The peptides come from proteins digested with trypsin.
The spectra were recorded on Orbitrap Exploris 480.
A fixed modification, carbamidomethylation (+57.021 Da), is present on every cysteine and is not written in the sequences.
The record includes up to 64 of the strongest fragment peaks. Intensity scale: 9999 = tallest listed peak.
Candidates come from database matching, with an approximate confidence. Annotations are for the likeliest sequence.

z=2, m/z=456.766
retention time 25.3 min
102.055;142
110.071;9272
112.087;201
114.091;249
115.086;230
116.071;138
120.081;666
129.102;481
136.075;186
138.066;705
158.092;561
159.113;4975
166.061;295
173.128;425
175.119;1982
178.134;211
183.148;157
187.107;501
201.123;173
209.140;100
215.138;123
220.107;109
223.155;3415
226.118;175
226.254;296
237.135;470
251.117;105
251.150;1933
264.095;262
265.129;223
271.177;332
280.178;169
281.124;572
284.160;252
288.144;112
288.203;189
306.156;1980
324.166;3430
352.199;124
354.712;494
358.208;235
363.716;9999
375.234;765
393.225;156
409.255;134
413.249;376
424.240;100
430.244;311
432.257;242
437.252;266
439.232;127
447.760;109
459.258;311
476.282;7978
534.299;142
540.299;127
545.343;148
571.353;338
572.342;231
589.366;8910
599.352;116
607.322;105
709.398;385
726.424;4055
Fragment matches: {"175.119": "y(1) +R", "288.203": "y(2) +L", "375.234": "y(3) +S", "476.282": "y(4) +T", "589.366": "y(5) +I", "726.424": "y(6) +H", "363.716": "y(6)++", "413.249": "y(7)++ +V", "187.107": "b(2) +SV", "324.166": "b(3) +H", "437.252": "b(4) +I", "158.092": "y(1)-NH3", "271.177": "y(2)-NH3", "358.208": "y(3)-NH3", "459.258": "y(4)-NH3", "571.353": "y(5)-H2O", "572.342": "y(5)-NH3", "709.398": "y(6)-NH3", "354.712": "y(6)-H2O++", "306.156": "b(3)-H2O", "607.322": "b(6)-H2O", "159.113": "a(2)", "409.255": "a(4)", "447.760": "precursor-H2O++", "173.128": "internal-SL-CO", "201.123": "internal-SL", "209.140": "internal-VH-CO", "215.138": "internal-IT", "223.155": "internal-HI-CO", "237.135": "internal-VH", "251.150": "internal-HI", "352.199": "internal-HIT", "439.232": "internal-HITS", "110.071": "imm(H)", "112.087": "imm(R-NH3)"}
Candidates, best first:
1. SVHITSLR | 99%
PTMs: none | Monoisotopic mass: 911.5189 Da | Intensity explained: 90% | Bonds covered: 7 of 7 | Measured neutral mass: 911.517 Da | Order taken from the database: none